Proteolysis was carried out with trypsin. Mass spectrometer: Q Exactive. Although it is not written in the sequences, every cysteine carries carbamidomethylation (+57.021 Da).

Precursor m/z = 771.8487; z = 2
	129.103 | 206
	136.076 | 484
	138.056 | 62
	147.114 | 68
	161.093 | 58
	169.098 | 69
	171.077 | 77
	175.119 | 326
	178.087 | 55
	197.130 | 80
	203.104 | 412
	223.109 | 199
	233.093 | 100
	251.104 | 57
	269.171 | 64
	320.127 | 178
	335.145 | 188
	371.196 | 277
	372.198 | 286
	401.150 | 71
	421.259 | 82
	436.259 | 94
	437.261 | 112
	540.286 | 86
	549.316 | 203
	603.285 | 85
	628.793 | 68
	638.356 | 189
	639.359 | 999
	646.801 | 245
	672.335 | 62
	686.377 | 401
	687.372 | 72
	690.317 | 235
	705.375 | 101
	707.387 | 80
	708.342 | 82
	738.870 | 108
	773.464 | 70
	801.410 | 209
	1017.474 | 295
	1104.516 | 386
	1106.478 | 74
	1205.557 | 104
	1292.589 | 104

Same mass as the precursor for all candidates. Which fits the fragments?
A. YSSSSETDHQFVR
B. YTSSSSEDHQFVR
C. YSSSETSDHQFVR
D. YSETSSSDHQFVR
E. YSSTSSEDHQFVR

E fits best. Matched b and y ions by option: 11 for A, 8 for B, 11 for C, 9 for D and 13 for E.

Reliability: 99%
Labelled peaks:
  136.076 immonium Y
  175.119 y1
  223.109 a2
  233.093 b2-H2O
  251.104 b2
  320.127 b3-H2O
  421.259 y3
  549.316 y4
  603.285 y10++
  646.801 y11++
  686.377 y5
  690.317 y12++
  801.410 y6
  1017.474 y8
  1104.516 y9
  1205.557 y10
  1292.589 y11